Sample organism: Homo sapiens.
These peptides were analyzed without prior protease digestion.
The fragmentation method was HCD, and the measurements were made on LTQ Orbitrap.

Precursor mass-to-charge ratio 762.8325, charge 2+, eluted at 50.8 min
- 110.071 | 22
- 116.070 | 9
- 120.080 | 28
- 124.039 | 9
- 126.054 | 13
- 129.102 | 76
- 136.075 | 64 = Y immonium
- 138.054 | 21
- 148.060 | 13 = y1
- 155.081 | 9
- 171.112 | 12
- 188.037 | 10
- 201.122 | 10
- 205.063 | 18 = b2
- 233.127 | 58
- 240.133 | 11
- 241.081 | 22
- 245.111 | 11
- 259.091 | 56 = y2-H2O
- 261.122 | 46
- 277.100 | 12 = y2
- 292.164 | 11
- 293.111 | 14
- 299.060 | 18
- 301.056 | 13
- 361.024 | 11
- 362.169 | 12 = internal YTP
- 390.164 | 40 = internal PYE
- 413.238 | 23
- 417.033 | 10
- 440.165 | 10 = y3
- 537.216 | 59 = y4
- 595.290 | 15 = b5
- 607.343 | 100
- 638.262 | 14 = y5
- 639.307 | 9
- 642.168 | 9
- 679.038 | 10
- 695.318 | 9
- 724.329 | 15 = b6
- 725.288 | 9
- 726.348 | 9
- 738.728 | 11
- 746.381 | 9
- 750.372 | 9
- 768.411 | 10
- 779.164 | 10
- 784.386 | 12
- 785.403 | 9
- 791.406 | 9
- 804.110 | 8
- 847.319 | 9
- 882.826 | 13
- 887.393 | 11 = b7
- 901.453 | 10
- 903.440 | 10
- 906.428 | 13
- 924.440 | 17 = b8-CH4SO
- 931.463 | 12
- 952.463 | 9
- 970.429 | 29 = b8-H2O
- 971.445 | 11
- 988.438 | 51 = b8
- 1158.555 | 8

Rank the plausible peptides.
GM(+15.99)YKVEYTPYEE, confident

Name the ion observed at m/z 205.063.
The ion at m/z 205.063 is b2, corresponding to the first 2 residues (GM), charge 1+.

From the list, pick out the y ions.
y1, y2, y3, y4 and y5.

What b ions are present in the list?
b2, b5, b6, b7 and b8.

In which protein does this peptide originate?
Filamin-A (FLNA, P21333), residues 1315 to 1326.